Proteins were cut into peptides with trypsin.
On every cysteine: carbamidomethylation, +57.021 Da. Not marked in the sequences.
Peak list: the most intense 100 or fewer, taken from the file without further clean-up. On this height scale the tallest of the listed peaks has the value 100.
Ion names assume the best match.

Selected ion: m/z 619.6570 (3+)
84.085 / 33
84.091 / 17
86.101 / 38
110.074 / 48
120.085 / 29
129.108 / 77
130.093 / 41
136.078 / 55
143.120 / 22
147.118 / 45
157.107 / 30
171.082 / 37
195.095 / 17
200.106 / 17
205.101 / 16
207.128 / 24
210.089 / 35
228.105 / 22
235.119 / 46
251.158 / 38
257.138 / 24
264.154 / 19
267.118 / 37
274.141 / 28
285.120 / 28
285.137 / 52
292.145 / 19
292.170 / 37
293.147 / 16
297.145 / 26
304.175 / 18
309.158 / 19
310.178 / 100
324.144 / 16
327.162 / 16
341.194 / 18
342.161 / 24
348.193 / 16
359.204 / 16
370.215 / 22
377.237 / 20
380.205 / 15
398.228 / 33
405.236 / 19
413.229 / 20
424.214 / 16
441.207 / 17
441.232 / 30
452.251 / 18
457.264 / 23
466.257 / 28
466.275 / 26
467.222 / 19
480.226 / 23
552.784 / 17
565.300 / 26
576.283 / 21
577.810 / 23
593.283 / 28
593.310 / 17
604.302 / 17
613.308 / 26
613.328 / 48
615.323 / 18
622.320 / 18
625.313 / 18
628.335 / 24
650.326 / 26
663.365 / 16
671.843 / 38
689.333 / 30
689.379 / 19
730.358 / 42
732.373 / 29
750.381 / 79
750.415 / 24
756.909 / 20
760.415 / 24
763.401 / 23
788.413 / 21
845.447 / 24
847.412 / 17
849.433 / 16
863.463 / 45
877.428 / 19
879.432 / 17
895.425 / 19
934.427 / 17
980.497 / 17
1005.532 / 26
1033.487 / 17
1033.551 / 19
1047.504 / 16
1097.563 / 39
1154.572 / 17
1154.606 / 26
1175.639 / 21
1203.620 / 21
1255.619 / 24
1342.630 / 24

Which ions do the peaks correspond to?
110.074 = imm. H, 136.078 = imm. Y, 147.118 = y1, 310.178 = y2, 327.162 = b4-18, 466.257 = y4, 467.222 = int. FGVY, 577.810 = y10^2, 613.328 = y5, 628.335 = y11^2, 671.843 = y12^2, 750.381 = y6, 756.909 = y14^2, 863.463 = y7, 879.432 = y17^2, 1097.563 = y9, 1154.606 = y10, 1255.619 = y11, 1342.630 = y12

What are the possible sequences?
VGSTGLSTGPHLHFGVYK - 99%

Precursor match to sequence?
m/z (calc) = 619.6600; error = -4.8 ppm.

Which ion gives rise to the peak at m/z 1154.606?
The ion at m/z 1154.606 is y10, corresponding to the last 10 residues (GPHLHFGVYK), charge 1+.